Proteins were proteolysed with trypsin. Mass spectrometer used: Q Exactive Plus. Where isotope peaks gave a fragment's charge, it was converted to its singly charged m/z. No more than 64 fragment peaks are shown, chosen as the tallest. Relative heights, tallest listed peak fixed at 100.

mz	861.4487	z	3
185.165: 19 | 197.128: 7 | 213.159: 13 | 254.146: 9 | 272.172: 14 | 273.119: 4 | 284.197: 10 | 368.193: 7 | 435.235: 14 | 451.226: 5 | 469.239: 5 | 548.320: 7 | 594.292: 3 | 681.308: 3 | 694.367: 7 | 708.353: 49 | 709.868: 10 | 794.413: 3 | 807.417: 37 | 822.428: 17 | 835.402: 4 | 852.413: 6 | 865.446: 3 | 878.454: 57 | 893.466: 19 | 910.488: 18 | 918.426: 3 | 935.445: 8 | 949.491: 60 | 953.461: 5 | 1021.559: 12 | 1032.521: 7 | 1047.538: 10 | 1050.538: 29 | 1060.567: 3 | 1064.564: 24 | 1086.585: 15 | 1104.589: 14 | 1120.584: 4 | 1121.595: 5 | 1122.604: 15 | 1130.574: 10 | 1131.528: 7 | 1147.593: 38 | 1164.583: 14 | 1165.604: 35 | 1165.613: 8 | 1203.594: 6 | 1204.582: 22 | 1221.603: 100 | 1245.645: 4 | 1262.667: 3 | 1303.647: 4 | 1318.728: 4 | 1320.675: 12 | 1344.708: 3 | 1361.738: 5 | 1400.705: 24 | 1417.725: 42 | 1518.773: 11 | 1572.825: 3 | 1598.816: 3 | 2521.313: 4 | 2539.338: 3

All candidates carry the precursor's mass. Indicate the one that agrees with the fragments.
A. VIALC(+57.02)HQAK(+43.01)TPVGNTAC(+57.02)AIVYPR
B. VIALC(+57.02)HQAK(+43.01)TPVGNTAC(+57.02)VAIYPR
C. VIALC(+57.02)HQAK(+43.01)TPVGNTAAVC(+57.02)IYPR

C, sequence VIALC(+57.02)HQAK(+43.01)TPVGNTAAVC(+57.02)IYPR.

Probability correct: 90%
Assigned peaks: 185.17 = a2, 197.13 = internal PV, 213.16 = b2, 272.17 = y2, 273.12 = internal GNT, 284.20 = b3, 368.19 = internal PVGN, 435.24 = y3, 469.24 = internal PVGNT, 548.32 = y4, 694.37 = b6, 708.35 = y5, 807.42 = y6, 822.43 = b7, 878.45 = y7, 893.47 = b8, 949.49 = y8, 1032.52 = y9-H2O, 1047.54 = b9-NH3, 1050.54 = y9, 1064.56 = b9, 1147.59 = b10-H2O, 1164.58 = y10, 1165.61 = b10, 1203.59 = y11-H2O, 1204.58 = y11-NH3, 1221.60 = y11, 1245.65 = b11-NH3, 1262.67 = b11, 1303.65 = y12-NH3, 1320.68 = y12, 1344.71 = b12-NH3, 1361.74 = b12, 1400.71 = y13-NH3, 1417.73 = y13, 1518.77 = y14